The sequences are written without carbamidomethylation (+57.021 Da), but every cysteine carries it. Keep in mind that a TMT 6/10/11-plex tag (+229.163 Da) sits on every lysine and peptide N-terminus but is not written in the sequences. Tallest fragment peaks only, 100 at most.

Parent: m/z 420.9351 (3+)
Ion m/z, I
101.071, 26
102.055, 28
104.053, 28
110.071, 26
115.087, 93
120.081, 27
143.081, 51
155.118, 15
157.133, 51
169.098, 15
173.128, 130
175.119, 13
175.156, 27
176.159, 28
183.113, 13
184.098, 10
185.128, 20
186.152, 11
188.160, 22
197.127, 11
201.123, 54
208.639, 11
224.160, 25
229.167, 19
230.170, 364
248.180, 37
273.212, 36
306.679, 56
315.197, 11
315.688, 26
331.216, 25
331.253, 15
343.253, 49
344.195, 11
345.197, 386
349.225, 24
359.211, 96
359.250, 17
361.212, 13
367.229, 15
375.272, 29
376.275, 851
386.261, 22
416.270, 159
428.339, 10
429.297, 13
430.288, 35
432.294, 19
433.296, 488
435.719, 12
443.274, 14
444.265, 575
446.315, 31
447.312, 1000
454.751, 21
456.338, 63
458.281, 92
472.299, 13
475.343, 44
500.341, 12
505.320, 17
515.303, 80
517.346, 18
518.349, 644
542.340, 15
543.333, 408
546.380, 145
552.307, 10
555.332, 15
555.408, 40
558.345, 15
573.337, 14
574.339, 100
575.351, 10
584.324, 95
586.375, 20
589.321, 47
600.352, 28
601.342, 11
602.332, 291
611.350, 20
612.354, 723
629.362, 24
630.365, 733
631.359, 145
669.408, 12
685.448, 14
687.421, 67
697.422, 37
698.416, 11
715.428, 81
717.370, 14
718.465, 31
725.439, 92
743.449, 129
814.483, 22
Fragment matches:
y2 447.31
y1 376.28
b4 630.37
b4-H2O 612.35
y3 518.35
b2 444.27
b3 543.33
b1 345.20
intact tag 230.17
a2 416.27
internal-SL-CO 173.13
b5 743.45
internal-AA-CO 115.09
b5-H2O 725.44
internal-SL 201.12
internal-AA 143.08
internal-LA-CO 157.13
y2-NH3 430.29
y5 718.47
y2++ 224.16
b6 814.48
internal-LA 185.13
y1-NH3 359.25
internal-SL-H2O 183.11
y3-H2O 500.34
Top candidate: DVVSLAAK
Match probability: 99%
Modifications: only the fixed ones
Calculated monoisotopic mass: 1259.7855 Da
Intensity explained: 69%
Cleavages seen: 7 of 7
Measured neutral mass: 1259.783 Da
Stretches of unproven order: none

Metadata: The sample derives from Gallus gallus. Experimental condition: strain: specific-pathogen-free chicken; material: bursa of Fabricius; fraction: 5. For digestion, trypsin was used. The fragmentation method was HCD, and the measurements were made on Q Exactive Plus.